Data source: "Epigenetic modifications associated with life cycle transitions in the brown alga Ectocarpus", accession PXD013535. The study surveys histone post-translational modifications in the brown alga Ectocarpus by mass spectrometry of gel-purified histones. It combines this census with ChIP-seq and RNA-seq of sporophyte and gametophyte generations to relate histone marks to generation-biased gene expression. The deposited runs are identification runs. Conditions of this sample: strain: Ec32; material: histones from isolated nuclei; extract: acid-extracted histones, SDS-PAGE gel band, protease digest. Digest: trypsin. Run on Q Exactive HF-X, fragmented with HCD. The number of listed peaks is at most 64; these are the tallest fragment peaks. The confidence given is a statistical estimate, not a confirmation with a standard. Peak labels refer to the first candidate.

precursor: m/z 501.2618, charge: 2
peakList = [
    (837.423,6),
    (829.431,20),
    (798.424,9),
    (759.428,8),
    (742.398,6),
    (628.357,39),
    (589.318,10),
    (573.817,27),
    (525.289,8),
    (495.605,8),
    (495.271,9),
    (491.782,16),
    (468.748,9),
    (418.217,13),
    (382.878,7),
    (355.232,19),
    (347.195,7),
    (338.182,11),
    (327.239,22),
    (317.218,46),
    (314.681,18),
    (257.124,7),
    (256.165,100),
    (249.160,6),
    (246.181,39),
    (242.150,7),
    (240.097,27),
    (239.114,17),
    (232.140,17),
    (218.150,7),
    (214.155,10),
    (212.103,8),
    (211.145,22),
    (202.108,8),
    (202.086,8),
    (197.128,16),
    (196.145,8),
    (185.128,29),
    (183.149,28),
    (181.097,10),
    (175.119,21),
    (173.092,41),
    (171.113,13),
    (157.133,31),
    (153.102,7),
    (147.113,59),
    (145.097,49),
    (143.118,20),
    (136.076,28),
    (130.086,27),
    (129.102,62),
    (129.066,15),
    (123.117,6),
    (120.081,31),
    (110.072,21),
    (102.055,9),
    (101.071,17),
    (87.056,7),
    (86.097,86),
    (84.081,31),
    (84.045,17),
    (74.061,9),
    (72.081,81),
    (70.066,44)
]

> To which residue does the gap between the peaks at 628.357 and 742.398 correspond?
Subtraction gives 114.041, which matches the residue mass of asparagine (N) (114.043).

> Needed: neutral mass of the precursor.
The value is 1000.509 Da, the product of (m/z − 1.00728) and 2.

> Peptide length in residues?
A total of 9 residues.

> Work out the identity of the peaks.
175.119  y1 +R
232.140  y2 +G
418.217  y3 +W
628.357  y5 +PL
314.681  y5^2+
742.398  y6 +N
829.431  y7 +S
173.092  b2 +TA
74.061  a1
145.097  a2
70.066  immonium P
86.097  immonium L/I
87.056  immonium N

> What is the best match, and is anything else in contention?
TASNPLWGR - 99%

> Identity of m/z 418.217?
m/z 418.217, ion y3, the last 3 residues (WGR), charge 1+.

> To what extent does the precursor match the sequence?
Taking 501.2618 as the calculated m/z, the error equals 0.0 ppm.

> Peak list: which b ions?
b2.